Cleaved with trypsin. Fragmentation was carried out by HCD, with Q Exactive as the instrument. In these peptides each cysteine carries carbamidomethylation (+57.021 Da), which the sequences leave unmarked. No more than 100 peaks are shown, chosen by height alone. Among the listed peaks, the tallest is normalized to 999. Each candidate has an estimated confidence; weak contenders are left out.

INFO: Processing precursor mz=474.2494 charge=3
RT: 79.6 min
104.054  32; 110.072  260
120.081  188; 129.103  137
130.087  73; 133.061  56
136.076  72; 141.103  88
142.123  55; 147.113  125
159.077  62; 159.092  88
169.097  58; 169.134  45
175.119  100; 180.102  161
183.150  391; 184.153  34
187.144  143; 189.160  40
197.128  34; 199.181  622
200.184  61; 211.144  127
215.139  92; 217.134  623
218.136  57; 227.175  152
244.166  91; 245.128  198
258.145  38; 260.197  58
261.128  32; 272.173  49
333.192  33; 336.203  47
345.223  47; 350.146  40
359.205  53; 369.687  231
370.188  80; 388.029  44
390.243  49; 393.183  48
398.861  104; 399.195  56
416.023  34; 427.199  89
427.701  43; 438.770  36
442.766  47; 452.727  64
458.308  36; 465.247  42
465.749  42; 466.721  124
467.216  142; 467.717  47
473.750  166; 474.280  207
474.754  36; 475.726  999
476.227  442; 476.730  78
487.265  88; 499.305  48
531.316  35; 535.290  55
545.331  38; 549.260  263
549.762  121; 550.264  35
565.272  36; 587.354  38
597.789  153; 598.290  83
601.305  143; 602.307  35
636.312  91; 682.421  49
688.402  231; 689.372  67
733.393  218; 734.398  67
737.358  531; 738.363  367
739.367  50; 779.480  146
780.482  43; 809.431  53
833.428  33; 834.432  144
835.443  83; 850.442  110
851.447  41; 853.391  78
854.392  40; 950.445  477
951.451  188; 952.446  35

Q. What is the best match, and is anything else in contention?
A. IIPFPDHNQSPR
Confidence: firm, 99%

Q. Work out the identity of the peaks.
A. 175.119 -> y1; 272.173 -> y2; 359.205 -> y3; 487.265 -> y4; 601.305 -> y5; 369.687 -> y6^2; 853.391 -> y7; 427.199 -> y7^2; 950.445 -> y8; 549.260 -> y9^2; 597.789 -> y10^2; 398.861 -> y10^3; 227.175 -> b2; 466.721 -> y8-H2O^2; 467.216 -> y8-NH3^2; 199.181 -> a2; 350.146 -> internal PDH; 110.072 -> imm(H); 120.081 -> imm(F); 200.184 -> a2 isotope; 370.188 -> y6^2 isotope; 399.195 -> y10^3 isotope; 427.701 -> y7^2 isotope; 467.717 -> y8-NH3^2 isotope; 549.762 -> y9^2 isotope; 550.264 -> y9^2 2nd isotope; 598.290 -> y10^2 isotope; 602.307 -> y5 isotope; 854.392 -> y7 isotope; 951.451 -> y8 isotope